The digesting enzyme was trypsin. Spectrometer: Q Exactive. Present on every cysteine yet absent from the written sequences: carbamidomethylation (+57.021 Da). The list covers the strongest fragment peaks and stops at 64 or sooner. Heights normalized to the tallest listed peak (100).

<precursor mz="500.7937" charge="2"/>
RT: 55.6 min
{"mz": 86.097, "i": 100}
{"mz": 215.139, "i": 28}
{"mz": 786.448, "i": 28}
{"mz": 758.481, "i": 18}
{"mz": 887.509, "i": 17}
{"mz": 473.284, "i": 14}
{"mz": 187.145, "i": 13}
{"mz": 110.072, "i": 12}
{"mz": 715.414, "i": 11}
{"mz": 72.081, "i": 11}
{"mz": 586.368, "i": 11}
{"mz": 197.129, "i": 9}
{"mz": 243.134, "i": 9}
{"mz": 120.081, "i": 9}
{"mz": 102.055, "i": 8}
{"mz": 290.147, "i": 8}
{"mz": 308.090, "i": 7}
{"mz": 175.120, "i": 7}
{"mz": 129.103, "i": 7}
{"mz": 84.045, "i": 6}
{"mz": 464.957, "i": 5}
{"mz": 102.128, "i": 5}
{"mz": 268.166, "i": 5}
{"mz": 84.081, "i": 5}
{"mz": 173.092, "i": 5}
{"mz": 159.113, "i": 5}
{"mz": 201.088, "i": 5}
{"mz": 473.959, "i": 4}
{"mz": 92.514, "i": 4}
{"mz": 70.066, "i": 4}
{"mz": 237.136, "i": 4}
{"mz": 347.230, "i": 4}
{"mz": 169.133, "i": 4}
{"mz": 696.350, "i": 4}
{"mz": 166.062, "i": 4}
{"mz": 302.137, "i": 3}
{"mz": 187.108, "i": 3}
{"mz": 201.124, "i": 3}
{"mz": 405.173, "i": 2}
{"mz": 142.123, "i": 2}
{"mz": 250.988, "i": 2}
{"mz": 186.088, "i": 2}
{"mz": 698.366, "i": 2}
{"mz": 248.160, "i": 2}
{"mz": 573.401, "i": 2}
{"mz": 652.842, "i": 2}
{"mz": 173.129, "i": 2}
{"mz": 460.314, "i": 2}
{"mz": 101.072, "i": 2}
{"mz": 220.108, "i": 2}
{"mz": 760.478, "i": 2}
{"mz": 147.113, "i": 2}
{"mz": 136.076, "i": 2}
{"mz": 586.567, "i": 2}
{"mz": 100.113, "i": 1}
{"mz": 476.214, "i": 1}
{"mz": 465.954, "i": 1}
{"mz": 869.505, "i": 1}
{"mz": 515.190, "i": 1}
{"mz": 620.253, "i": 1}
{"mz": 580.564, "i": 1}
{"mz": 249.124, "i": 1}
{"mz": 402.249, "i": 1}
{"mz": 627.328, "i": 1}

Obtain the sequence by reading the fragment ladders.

At charge 2+, a precursor m/z of 500.7937 gives a neutral mass of 999.573 Da.

From the C-terminus, the y series, with water plus one proton (19.018) as its origin:
y1 175.120: +156.102 = R
y3 402.249: +227.129 = tentatively A + R, or L/I + N, or Q + V, order unknown
y4 473.284: +71.035 = A
y5 586.368: +113.084 = L/I
y6 715.414: +129.046 = E
y7 786.448: +71.034 = A
y8 887.509: +101.061 = T
Whole peptide (MH+) minus the last y ion: 113.07 = L/I

What the steps support is LTAELA<gap 227.129>R; they leave the rest open. Any L could be I.

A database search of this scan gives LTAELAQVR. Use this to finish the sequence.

227.129: QV, 227.127 by calculation
The peptide's calculated mass is 999.571 Da.

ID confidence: near certain, 99%
Fragment annotation: 175.120 y1 | 402.249 y3 | 473.284 y4 | 586.368 y5 | 715.414 y6 | 786.448 y7 | 887.509 y8 | 215.139 b2 | 197.129 b2-H2O | 268.166 b3-H2O | 187.145 a2 | 173.092 int. TA | 201.088 int. AE | 243.134 int. EL | 302.137 int. TAE | 72.081 V immonium | 84.045 E-H2O immonium | 86.097 L/I immonium | 101.072 Q immonium | 102.055 E immonium